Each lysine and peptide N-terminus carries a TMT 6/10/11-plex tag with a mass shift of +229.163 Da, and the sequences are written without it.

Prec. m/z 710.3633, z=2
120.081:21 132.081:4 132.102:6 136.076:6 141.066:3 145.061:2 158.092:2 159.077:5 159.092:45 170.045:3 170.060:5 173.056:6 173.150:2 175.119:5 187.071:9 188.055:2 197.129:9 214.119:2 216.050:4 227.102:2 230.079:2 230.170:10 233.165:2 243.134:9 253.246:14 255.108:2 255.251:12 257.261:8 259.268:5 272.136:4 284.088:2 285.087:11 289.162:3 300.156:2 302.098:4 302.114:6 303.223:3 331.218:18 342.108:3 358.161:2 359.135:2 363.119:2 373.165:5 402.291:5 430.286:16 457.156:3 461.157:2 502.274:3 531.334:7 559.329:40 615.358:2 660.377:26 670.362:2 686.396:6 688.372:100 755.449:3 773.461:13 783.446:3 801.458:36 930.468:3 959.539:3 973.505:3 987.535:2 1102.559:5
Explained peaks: 132.102 [y(1)] | 145.061 [int DG-CO] | 159.077 [int GE-CO] | 159.092 [imm W] | 173.056 [int DG] | 187.071 [int GE] | 230.170 [tag ion] | 243.134 [y(2)-H2O] | 284.088 [int DGE-H2O] | 300.156 [y(3)-H2O] | 302.098 [int DGE] | 302.114 [int WD] | 303.223 [a(1)] | 331.218 [b(1)] | 358.161 [int VEE] | 359.135 [int WDG] | 402.291 [a(2)] | 430.286 [b(2)] | 531.334 [a(3)] | 559.329 [b(3)] | 660.377 [a(4)] | 670.362 [b(4)-H2O] | 688.372 [b(4)] | 773.461 [a(5)] | 783.446 [b(5)-H2O] | 801.458 [b(5)] | 959.539 [a(6)] | 987.535 [b(6)] | 1102.559 [b(7)]
Sequence: TVEELWDGEI, 75% / SIEELWDGEI, 20%

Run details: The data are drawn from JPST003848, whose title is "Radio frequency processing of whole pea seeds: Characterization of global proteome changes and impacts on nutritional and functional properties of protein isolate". Species: Lathyrus oleraceus subsp. oleraceus. Sample conditions: material: seed protein isolate. The protease used was trypsin. Acquisition was done on Q Exactive.